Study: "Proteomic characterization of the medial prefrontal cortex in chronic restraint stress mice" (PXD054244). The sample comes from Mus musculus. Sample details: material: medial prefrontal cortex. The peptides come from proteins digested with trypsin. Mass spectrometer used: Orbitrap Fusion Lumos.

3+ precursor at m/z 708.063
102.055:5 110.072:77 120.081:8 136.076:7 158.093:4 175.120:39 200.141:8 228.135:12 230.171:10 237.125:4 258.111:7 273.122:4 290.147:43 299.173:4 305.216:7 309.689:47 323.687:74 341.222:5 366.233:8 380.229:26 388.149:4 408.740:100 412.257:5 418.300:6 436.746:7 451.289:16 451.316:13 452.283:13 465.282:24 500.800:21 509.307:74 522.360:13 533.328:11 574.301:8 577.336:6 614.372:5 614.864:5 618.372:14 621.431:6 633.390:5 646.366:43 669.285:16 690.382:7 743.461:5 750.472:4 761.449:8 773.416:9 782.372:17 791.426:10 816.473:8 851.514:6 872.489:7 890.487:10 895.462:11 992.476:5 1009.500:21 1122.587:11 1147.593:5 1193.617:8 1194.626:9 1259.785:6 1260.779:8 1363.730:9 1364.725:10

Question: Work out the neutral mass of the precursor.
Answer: With 1.00728 as the proton mass, (m/z − 1.00728) × 3 = 2121.167 Da.

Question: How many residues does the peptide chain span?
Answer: A total of 16 residues.

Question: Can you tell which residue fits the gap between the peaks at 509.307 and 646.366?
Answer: Gap of 137.059 observed, consistent with residue mass 137.059 for histidine (H).

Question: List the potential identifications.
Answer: (+304.21)-FGHLGLAINLITYDDR [very high, 99%]

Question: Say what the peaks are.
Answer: {"y1": 175.120, "y2": 290.147, "y5": 669.285, "y6": 782.372, "y7": 895.462, "y8": 1009.500, "y9": 1122.587, "y10": 1193.617, "y12": 1363.730, "b1": 452.283, "b2": 509.307, "b3": 646.366, "b3++": 323.687, "b4++": 380.229, "b5": 816.473, "b5++": 408.740, "b6++": 465.282, "b7++": 500.800, "y1-NH3": 158.093, "y2-NH3": 273.122, "y3-NH3": 388.149, "y8-NH3": 992.476, "a3": 618.372, "IN-CO internal": 200.141, "IN internal": 228.135, "AIN internal": 299.173, "INL internal": 341.222, "LAIN internal": 412.257, "imm H": 110.072, "imm F": 120.081, "imm Y": 136.076, "intact tag": 305.216, "y10 isotope": 1194.626, "y12 isotope": 1364.725}

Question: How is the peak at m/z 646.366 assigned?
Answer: m/z 646.366 represents b3, namely the first 3 residues (FGH), charge 1+.

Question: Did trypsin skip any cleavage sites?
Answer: No missed sites.

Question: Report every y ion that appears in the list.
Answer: y1, y2, y5, y6, y7, y8, y9, y10 and y12.

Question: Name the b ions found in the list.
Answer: b1, b2, b3, b4, b5, b6 and b7.